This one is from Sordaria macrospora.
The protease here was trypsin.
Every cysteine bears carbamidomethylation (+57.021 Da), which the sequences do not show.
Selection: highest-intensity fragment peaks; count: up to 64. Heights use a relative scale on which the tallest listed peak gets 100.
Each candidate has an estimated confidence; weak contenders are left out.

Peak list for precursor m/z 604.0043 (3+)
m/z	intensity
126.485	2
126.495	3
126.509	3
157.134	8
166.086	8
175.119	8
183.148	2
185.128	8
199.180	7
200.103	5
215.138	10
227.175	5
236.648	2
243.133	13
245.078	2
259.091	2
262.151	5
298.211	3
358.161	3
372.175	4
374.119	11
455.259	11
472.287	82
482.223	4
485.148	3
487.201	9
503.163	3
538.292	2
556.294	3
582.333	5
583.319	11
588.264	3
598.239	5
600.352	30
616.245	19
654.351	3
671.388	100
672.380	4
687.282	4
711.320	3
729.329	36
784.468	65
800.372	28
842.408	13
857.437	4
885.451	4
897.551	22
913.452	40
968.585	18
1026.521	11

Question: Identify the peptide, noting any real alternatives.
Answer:
1. IEDEEILAILAQPLSR (near certain, 99%)

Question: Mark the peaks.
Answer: 175.119 (y1), 262.151 (y2), 472.287 (y4), 236.648 (y4^2+), 600.352 (y5), 671.388 (y6), 784.468 (y7), 897.551 (y8), 968.585 (y9), 243.133 (b2), 358.161 (b3), 487.201 (b4), 616.245 (b5), 729.329 (b6), 842.408 (b7), 913.452 (b8), 1026.521 (b9), 455.259 (y4-NH3), 582.333 (y5-H2O), 583.319 (y5-NH3), 654.351 (y6-NH3), 598.239 (b5-H2O), 711.320 (b6-H2O), 215.138 (a2), 885.451 (a8), 157.134 (int(LA-CO)), 185.128 (int(LA)), 199.180 (int(IL-CO)), 200.103 (int(AQ)), 227.175 (int(IL)), 245.078 (int(ED)), 259.091 (int(EE)), 298.211 (int(ILA)), 372.175 (int(EEI)), 374.119 (int(EDE)), 503.163 (int(EDEE))